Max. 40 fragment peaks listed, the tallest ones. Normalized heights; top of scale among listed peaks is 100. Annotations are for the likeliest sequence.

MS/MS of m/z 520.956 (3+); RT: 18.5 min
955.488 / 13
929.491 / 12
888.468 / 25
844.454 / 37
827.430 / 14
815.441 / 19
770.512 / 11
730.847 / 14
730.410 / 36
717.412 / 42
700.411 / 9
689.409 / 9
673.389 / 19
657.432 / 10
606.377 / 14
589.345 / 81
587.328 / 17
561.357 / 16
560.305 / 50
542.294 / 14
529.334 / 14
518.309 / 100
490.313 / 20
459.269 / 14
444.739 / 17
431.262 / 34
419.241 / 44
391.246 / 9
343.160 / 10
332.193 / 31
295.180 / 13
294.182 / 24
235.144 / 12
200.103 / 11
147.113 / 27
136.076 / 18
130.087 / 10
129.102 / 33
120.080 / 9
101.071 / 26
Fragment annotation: y1 (147.113); y3 (332.193); y4 (431.262); y5 (560.305); y6 (673.389); y7 (730.410); y8 (844.454); b3 (419.241); b4 (518.309); b5 (589.345); b5(2+) (295.180); b6 (717.412); b8 (888.468); b8(2+) (444.739); y1-H2O (129.102); y1-NH3 (130.087); y5-H2O (542.294); y8-NH3 (827.430); y9-NH3 (955.488); a3 (391.246); a4 (490.313); a6 (689.409); int(AQ) (200.103); immonium Q (101.071); immonium Y (136.076)
Interpretation: RYVVAQNGLEVGQK - near certain
PTMs: none
Molecular formula: C68H113N21O21
Calculated mass: 1559.8420 Da
Intensity explained: 78%
Backbone bonds with an ion: 10 of 13
Neutral mass: 1559.846 Da
Further peaks fit a co-eluting peptide: LNDLQGNLR, charge 2, m/z 521.79; its peaks: b3 (343.160); y4 (459.269); y5 (587.328); y6 (700.411); y7 (815.441)

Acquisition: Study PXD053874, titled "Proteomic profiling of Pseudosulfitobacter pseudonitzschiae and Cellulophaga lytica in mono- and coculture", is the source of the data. The study's record names Cellulophaga lytica and Pseudosulfitobacter pseudonitzschiae. Sample details: material: cells from agar colonies; medium: RMAR agar (1.2% agar). Digestion enzyme: trypsin. Instrument used: Orbitrap Exploris 480. Fragmentation used: HCD.